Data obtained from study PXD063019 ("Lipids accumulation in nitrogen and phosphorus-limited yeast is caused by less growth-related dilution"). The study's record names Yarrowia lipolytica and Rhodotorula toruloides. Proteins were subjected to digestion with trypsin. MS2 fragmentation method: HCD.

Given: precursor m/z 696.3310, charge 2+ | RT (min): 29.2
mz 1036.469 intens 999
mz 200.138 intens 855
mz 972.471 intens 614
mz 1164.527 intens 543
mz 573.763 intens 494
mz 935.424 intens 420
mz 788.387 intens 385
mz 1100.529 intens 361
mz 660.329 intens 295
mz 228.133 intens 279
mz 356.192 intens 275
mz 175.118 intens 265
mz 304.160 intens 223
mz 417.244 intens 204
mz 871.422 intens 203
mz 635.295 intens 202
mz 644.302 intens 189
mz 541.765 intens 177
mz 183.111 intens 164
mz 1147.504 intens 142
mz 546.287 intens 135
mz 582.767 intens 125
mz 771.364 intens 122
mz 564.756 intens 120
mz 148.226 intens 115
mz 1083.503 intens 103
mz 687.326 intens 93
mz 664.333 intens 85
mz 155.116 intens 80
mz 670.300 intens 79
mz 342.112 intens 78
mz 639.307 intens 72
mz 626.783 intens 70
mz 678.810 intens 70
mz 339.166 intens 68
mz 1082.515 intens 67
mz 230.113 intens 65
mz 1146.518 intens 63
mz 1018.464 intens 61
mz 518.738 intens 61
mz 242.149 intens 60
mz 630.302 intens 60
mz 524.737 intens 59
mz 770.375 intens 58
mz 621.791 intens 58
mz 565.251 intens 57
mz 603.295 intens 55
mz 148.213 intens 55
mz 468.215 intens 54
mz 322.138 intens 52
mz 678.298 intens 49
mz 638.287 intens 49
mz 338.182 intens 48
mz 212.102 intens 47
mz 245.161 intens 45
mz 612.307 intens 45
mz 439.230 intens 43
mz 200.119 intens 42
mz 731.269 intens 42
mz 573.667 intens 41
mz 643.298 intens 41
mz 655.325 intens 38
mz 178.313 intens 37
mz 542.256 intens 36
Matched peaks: 1036.47 -> y8+; 200.14 -> a2+; 972.47 -> y8-CH4SO+; 1164.53 -> y9+; 573.76 -> y9-H2O++; 935.42 -> y7+; 788.39 -> y6+; 1100.53 -> y9-CH4SO+; 660.33 -> y5+; 228.13 -> b2+; 356.19 -> b3+; 175.12 -> y1+; 304.16 -> y2+; 417.24 -> y3+; 871.42 -> y7-CH4SO+; 1147.50 -> y9-NH3+; 546.29 -> y4+; 582.77 -> y9++; 771.36 -> y6-NH3+; 687.33 -> p-H2O++; 664.33 -> p-CH4SO++; 639.31 -> y10++; 339.17 -> b3-NH3+; 230.11 -> int. QT; 1146.52 -> y9-H2O+; 1018.46 -> y8-H2O+; 518.74 -> y8++; 242.15 -> int. LQ; 630.30 -> y10-H2O++; 770.38 -> y6-H2O+; 468.22 -> y7++; 338.18 -> b3-H2O+; 212.10 -> int. QT-H2O; 439.23 -> b4-H2O+; 643.30 -> y5-NH3+
Possible identities:
- NLQTM(ox)QNELER (high)
Calculated monoisotopic mass: 1390.6511 Da; Error: -2.6 ppm; Share of listed intensity explained: 78%; Bonds covered: 10 of 10; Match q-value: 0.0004; Measured neutral mass: 1390.647 Da; Order taken from the database: none